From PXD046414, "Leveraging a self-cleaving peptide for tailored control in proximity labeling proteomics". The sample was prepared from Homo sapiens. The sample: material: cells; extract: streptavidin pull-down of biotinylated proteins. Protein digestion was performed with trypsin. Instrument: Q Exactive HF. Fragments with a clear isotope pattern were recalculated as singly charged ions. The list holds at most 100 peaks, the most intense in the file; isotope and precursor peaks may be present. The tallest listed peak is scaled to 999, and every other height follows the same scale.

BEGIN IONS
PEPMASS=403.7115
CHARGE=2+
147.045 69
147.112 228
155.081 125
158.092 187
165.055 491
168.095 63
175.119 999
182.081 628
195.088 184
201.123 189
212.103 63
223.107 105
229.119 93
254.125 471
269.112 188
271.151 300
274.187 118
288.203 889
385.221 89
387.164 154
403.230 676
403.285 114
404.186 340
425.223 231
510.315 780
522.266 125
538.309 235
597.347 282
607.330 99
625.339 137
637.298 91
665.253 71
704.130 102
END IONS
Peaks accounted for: 182.081 y1, 254.125 b2-NH3, 269.112 y2, 271.151 b2, 425.223 b4, 510.315 a5, 538.309 b5, 597.347 a6, 607.330 b6-H2O, 625.339 b6
Candidates:
* NRPGLSY - fairly high, 95%
Chemical formula: C35H55N11O11
Monoisotopic mass: 805.4083 Da
Mass error: +0.2 ppm
Backbone bonds with an ion: 4 of 6
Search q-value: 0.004